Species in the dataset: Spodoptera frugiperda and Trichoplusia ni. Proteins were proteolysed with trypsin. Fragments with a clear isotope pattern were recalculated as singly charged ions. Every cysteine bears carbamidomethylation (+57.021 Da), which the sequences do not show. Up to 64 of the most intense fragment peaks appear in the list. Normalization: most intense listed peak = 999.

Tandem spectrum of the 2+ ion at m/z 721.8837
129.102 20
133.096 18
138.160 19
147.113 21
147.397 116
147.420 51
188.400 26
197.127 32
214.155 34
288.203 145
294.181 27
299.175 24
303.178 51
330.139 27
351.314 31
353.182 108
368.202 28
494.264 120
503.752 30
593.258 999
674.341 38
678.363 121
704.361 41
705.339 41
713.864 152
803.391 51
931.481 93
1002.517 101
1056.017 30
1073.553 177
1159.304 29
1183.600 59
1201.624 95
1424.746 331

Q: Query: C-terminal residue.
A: Arginine, R.

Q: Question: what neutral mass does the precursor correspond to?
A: M = (m/z − 1.00728) × 2 = 1441.753 Da.

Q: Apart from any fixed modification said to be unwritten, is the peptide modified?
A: Nope.

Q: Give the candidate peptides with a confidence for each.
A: QLQAAKEELEQR, 0.99

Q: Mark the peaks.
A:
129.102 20 ?
133.096 18 ?
138.160 19 ?
147.113 21 ?
147.397 116 ?
147.420 51 ?
188.400 26 ?
197.127 32 ?
214.155 34 a2+
288.203 145 ?
294.181 27 ?
299.175 24 ?
303.178 51 y2+
330.139 27 ?
351.314 31 ?
353.182 108 b3-NH3+
368.202 28 ?
494.264 120 b5-H2O+
503.752 30 ?
593.258 999 ?
674.341 38 y5+
678.363 121 ?
704.361 41 ?
705.339 41 ?
713.864 152 ?
803.391 51 y6+
931.481 93 y7+
1002.517 101 y8+
1056.017 30 ?
1073.553 177 y9+
1159.304 29 ?
1183.600 59 y10-H2O+
1201.624 95 y10+
1424.746 331 ?

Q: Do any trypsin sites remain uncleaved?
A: The missed-cleavage count is 1, with no cut after K6.

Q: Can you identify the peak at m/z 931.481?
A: Ion y7+ is the peak at m/z 931.481: the last 7 residues (KEELEQR), charge 1+.

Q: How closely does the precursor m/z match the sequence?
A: Computed m/z 721.8835, giving +0.2 ppm error.

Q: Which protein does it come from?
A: Moesin/ezrin/radixin homolog 1 (LOC118268601, A0A9R0EC60, Spodoptera frugiperda), residues 392 to 403; the same sequence is also encoded elsewhere (other genes: 4).